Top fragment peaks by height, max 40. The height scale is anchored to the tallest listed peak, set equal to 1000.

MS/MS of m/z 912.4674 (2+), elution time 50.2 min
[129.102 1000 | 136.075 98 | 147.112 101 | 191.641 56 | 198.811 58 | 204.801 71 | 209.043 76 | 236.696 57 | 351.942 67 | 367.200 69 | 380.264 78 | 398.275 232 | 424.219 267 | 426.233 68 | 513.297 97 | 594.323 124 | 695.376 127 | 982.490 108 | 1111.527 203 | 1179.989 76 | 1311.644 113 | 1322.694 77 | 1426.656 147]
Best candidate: GLKVDTVEASETGIGGYK
Certainty: 99%
Other possibilities: nothing close
Chemical formula: C79H130N20O29
Calculated mass: 1822.9313 Da
Precursor error: -6.0 ppm
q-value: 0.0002
Protein match: Peptide chain release factor 1 (prfA, A0A0K2G8F6)
Measured neutral mass: 1822.920 Da
Annotation: 129.102 = y1-H2O | 424.219 = y4 | 398.275 = b4 | 1111.527 = y11 | 1426.656 = y14 | 695.376 = y7 | 594.323 = y6 | 1311.644 = y13 | 982.490 = y10 | 147.112 = y1 | 136.075 = imm(Y) | 513.297 = b5 | 380.264 = b4-H2O | 367.200 = y3

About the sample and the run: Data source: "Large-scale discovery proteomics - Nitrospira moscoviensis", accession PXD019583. Sample: Nitrospira moscoviensis. Sample conditions: run type: fraction series; strain: M-1; genome: NZ_CP011801.1; material: cells; medium: NOB mineral salts medium with nitrite; setting: membrane bioreactor, steady state; extract: soluble protein fraction, high pH reversed-phase fractionated; fraction: high pH fraction 3. The proteins underwent trypsin digestion. These spectra were measured on Q Exactive.